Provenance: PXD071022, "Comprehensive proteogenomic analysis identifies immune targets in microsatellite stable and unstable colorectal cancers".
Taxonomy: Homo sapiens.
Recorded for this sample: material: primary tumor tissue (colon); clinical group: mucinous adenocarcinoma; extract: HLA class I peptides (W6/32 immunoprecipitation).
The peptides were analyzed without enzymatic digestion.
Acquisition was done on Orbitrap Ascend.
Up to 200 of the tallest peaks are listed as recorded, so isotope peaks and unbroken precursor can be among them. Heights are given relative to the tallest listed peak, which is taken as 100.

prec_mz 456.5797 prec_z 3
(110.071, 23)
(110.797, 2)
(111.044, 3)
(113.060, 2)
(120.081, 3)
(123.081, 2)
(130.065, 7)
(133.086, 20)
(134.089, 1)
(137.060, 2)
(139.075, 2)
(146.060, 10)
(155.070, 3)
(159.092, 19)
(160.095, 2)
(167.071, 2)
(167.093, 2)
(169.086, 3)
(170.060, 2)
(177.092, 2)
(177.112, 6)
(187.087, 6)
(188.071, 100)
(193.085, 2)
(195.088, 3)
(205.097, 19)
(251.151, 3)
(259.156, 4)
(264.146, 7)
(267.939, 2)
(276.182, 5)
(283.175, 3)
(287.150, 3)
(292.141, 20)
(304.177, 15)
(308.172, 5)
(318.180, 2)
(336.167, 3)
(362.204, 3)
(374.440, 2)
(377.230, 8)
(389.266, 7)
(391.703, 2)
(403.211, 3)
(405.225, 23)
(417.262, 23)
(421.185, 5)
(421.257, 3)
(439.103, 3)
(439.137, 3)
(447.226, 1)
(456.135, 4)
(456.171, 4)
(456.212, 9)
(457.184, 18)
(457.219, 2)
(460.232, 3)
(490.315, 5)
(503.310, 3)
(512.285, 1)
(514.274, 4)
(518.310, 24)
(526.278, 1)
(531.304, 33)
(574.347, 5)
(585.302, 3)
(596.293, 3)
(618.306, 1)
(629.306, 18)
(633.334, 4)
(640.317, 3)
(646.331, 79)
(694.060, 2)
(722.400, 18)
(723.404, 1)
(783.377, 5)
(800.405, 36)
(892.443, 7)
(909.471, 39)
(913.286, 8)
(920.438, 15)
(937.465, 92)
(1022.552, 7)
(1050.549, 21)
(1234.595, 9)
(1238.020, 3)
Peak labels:
y1+	205.097
y2+	318.180
y6+	722.400
b2+	304.177
b3+	417.262
b4+	531.304
b5+	646.331
b7+	800.405
b8+	937.465
b9+	1050.549
y1-H2O+	187.087
b2-NH3+	287.150
b4-NH3+	514.274
b5-NH3+	629.306
b7-NH3+	783.377
b7-H2O++	391.703
b8-NH3+	920.438
b8-H2O++	460.232
a2+	276.182
a3+	389.266
a4+	503.310
a8+	909.471
a9+	1022.552
int GH-CO	167.093
int GH	195.088
int HL	251.151
int PGH	292.141
int GHL	308.172
int PGHL	405.225
int GHLL	421.257
int PGHLL	518.310
immonium H	110.071
immonium F	120.081
immonium W	159.092
immonium W M+1	160.095
y6+ M+1	723.404
Interpretation: RFLNDPGHLLW
Confidence: almost certain, 99%
Mods: none
Elemental formula: C65H94N18O15
Precursor error: +1.9 ppm
Bonds covered: 8 of 10
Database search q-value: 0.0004
Taxon: Homo sapiens
Observed mass: 1366.717 Da
Order not shown by the fragments: R1-F2, P6-G7